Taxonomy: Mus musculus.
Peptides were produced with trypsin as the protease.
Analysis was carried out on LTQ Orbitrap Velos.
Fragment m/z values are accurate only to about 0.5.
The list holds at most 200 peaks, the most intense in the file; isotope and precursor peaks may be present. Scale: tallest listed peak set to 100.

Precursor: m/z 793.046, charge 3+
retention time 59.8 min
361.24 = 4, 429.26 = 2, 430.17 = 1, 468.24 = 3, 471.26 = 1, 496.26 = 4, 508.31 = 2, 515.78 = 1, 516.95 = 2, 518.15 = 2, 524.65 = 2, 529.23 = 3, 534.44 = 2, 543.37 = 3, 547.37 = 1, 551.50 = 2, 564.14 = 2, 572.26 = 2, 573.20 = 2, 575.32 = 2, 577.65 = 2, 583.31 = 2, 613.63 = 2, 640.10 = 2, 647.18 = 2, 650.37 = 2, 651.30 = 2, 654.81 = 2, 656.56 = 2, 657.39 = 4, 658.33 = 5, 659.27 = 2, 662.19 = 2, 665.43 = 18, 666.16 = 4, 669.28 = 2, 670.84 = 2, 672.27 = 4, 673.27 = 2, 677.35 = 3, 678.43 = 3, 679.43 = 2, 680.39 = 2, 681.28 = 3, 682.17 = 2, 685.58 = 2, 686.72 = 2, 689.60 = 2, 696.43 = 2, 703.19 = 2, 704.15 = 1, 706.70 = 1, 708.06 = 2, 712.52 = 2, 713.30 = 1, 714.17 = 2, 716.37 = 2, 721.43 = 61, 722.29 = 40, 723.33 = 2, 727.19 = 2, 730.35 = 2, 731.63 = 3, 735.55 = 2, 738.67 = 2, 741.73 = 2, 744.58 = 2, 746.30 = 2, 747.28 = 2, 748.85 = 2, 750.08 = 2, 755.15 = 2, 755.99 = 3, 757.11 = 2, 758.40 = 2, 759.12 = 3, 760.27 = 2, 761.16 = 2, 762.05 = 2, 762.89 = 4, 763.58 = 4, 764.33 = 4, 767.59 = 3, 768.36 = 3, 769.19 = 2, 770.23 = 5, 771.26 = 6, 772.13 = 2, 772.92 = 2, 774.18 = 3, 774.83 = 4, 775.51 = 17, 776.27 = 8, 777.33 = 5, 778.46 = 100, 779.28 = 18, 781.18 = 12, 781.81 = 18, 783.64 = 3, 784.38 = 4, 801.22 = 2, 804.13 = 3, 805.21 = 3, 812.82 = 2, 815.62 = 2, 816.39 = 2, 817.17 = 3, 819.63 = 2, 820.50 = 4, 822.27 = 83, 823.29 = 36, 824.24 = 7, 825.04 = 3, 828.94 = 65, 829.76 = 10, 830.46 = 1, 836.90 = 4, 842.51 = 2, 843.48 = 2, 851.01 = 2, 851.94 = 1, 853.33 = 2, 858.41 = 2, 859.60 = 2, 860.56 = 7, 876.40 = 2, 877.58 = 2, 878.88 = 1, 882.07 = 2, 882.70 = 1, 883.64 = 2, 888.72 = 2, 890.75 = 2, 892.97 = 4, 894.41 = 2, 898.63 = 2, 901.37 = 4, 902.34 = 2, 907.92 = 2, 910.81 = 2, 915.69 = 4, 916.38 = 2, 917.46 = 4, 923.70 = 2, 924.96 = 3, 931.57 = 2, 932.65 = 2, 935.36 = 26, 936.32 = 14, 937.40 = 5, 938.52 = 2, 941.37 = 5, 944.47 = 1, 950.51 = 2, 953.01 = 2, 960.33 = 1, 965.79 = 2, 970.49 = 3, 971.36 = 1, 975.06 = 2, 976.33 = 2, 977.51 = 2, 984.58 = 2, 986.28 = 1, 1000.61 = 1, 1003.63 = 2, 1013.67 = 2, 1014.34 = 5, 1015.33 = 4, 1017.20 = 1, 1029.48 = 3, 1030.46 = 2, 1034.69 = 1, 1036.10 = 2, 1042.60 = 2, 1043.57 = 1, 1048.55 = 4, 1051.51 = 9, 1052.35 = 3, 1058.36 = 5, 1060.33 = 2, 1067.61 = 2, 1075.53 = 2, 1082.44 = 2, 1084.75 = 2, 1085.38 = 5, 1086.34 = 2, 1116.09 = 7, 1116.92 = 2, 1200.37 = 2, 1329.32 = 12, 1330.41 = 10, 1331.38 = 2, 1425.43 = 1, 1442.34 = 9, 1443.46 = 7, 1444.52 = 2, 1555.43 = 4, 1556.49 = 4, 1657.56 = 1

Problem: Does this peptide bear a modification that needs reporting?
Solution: Nope.

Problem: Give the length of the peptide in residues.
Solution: 20 residues long.

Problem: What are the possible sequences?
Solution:
1. WDQVEQDLADELITPQGYEK 0.99

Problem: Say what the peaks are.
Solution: 496.26 is y4; 529.23 is b4; 665.43 is b11 2+; 721.43 is y6; 778.46 is b13 2+; 822.27 is y7; 823.29 is y7 M+1; 828.94 is b14 2+; 901.37 is b7; 902.34 is b7 M+1; 924.96 is y16 2+; 935.36 is y8; 936.32 is y8 M+1; 1014.34 is b8; 1048.55 is y9; 1051.51 is b18 2+; 1085.38 is b9; 1086.34 is b9 M+1; 1200.37 is b10; 1329.32 is b11; 1330.41 is b11 M+1; 1442.34 is b12; 1443.46 is b12 M+1

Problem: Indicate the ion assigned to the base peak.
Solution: Identity of m/z 778.46: b13 2+ - the first 13 residues (WDQVEQDLADELI), charge 2+.

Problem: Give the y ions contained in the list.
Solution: y4, y6, y7, y8, y9 and y16.

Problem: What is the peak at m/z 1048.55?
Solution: The peak at m/z 1048.55 is the ion y9, which here means the last 9 residues (LITPQGYEK), charge 1+.